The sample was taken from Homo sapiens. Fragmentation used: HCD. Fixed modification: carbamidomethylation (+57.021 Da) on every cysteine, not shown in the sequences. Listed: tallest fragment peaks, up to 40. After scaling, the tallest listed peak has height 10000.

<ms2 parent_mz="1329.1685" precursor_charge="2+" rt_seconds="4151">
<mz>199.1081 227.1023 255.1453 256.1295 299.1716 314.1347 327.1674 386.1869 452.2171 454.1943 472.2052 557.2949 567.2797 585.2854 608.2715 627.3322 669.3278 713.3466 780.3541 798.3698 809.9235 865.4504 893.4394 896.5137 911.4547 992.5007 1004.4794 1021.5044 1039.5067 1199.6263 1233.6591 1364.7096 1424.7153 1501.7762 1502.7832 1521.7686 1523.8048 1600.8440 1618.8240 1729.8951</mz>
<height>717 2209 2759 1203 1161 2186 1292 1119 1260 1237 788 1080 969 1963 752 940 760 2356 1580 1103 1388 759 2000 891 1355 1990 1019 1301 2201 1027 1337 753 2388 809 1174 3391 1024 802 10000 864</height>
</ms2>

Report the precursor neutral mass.
Subtract 1.00728 from the m/z and multiply the result by 2: 2656.322 Da.

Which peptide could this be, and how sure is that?
1) TPGAPESSALQPPPQSSEGLVGALMHV (prob. 99%)

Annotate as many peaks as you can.
y16 at 1618.8240; y15 at 1521.7686; y2 at 255.1453; y14 at 1424.7153; internal PE at 227.1023; b11 at 1039.5067; internal PES at 314.1347; b10-18 at 893.4394; internal PESSAL at 585.2854; b9-18 at 780.3541; y16^2 at 809.9235; b10 at 911.4547; b11-18 at 1021.5044; b4 at 327.1674; internal PGAPE at 452.2171; b3 at 256.1295; a4 at 299.1716; y3 at 386.1869; b9 at 798.3698; y12 at 1199.6263; y6 at 627.3322; y9 at 896.5137; y16-18 at 1600.8440; internal PESSA at 472.2052; b2 at 199.1081